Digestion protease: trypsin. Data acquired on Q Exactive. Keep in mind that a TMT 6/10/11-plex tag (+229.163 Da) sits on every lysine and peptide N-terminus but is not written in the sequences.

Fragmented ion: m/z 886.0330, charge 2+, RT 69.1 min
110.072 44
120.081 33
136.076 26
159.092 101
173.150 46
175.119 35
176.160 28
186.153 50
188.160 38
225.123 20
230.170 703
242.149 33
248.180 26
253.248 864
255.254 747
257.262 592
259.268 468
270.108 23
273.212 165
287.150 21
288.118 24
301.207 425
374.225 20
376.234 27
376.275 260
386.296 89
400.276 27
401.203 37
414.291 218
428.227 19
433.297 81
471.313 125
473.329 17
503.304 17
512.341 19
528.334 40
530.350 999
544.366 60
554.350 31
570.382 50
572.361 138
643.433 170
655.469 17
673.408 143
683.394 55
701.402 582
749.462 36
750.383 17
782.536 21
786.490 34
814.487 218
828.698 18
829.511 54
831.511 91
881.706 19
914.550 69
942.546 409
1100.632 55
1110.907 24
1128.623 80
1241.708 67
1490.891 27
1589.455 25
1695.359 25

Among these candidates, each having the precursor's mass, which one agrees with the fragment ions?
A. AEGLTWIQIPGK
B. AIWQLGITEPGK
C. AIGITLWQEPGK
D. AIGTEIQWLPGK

Choose D, AIGTEIQWLPGK. b and y ions matched in the spectrum: 8 for A, 6 for B, 7 for C and 14 for D.

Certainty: 99%
Labelled peaks:
| m/z | ion |
|---|---|
| 159.092 | immonium W |
| 230.170 | tag ion |
| 242.149 | IQ internal |
| 270.108 | GTE-18 internal |
| 273.212 | a1 |
| 288.118 | GTE internal |
| 301.207 | b1 |
| 376.275 | y1 |
| 386.296 | a2 |
| 401.203 | IGTE internal |
| 414.291 | b2 |
| 428.227 | IQW internal |
| 433.297 | y2 |
| 471.313 | b3 |
| 512.341 | y3-18 |
| 530.350 | y3 |
| 544.366 | a4 |
| 554.350 | b4-18 |
| 572.361 | b4 |
| 643.433 | y4 |
| 673.408 | a5 |
| 683.394 | b5-18 |
| 701.402 | b5 |
| 786.490 | a6 |
| 814.487 | b6 |
| 829.511 | y5 |
| 914.550 | a7 |
| 942.546 | b7 |
| 1100.632 | a8 |
| 1128.623 | b8 |
| 1241.708 | b9 |